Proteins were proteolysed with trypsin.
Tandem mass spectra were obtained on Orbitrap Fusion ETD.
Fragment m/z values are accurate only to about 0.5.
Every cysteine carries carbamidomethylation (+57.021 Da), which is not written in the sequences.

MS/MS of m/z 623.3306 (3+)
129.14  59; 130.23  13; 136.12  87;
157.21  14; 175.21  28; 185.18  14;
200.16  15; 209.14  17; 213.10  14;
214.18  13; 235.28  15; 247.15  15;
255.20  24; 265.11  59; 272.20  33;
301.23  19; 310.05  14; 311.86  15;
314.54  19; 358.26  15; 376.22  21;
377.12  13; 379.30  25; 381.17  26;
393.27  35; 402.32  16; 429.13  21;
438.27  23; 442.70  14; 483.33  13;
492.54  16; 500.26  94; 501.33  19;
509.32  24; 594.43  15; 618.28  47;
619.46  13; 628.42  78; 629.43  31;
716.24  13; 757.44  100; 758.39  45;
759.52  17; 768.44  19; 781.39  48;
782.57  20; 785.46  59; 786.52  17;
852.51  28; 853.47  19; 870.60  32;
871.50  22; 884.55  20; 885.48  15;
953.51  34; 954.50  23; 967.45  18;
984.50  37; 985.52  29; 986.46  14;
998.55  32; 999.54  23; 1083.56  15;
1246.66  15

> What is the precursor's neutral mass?
Neutral mass = 3 × (m/z − 1.00728) = 1866.970 Da.

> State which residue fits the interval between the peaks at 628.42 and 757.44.
Taking the difference yields 129.02, in agreement with glutamate (E), residue mass 129.04.

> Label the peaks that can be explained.
175.21 (y1 +R) | 272.20 (y2 +P) | 500.26 (y4 +NN) | 628.42 (y5 +K) | 757.44 (y6 +E) | 379.30 (y6^2+) | 984.50 (y8 +NI) | 1083.56 (y9 +V) | 1246.66 (y10 +Y) | 716.24 (y12^2+ +AI) | 301.23 (b3 +KGD) | 438.27 (b4 +H) | 509.32 (b5 +A) | 311.86 (b6^2+ +I) | 785.46 (b7 +Y) | 393.27 (b7^2+) | 884.55 (b8 +V) | 442.70 (b8^2+) | 998.55 (b9 +N) | 157.21 (y1-H2O) | 483.33 (y4-NH3) | 852.51 (y7-H2O) | 768.44 (b7-NH3) | 594.43 (a6) | 255.20 (y2-NH3 or b5^2+) | 870.60 (y7 or y15^2+) | 136.12 (Y immonium) | 501.33 (y4 isotope) | 629.43 (y5 isotope) | 758.39 (y6 isotope) | 786.52 (b7 isotope) | 985.52 (y8 isotope) | 999.54 (b9 isotope)

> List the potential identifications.
KGDHAIYVNIEKNNPR
Confidence: 99%

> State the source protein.
Por secretion system C-terminal sorting domain-containing protein (NU08_4542, A0A444VSI7, Flavobacterium anhuiense), residues 76 to 91; number of other genes with the same peptide: 1.

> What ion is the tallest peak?
m/z 757.44 is assigned as y6, that is, the last 6 residues (EKNNPR), charge 1+.

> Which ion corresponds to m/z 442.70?
The identity of the m/z 442.70 peak is b8^2+: the first 8 residues (KGDHAIYV), charge 2+.

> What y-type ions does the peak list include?
y1, y2, y4, y5, y6, y8, y9, y10 and y12.